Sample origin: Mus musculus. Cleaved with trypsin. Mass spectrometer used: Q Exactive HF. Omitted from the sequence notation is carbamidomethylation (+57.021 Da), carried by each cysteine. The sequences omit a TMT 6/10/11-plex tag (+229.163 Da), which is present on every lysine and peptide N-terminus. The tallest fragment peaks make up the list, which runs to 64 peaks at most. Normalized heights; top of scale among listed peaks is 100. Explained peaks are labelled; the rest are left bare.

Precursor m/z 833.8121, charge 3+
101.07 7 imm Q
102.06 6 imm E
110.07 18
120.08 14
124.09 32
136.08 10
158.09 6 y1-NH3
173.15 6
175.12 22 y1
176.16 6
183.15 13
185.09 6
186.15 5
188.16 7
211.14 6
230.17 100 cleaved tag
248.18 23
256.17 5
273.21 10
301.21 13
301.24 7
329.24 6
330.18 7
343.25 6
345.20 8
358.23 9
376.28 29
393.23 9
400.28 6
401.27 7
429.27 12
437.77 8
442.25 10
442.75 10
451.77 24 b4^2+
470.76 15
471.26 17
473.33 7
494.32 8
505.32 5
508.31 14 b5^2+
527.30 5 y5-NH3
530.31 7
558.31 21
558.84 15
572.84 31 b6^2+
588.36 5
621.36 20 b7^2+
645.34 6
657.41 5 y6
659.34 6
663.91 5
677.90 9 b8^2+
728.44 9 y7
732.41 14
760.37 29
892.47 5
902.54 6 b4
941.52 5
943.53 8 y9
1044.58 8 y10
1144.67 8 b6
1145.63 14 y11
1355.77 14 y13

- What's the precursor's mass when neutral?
  Mass (neutral) 2498.414 Da, computed as (m/z − 1.00728) × 3.

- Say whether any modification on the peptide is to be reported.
  No modifications to list.

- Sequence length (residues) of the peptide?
  Its length is 19 residues.

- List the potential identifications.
  GEKELEPITTSQALQIAGR
Assignment confidence: secure, 99%
Also possible: none close

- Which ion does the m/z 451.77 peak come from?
  The signal at m/z 451.77 corresponds to b4^2+, namely the first 4 residues (GEKE), charge 2+.

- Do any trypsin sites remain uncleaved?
  The sequence shows 1: after K3.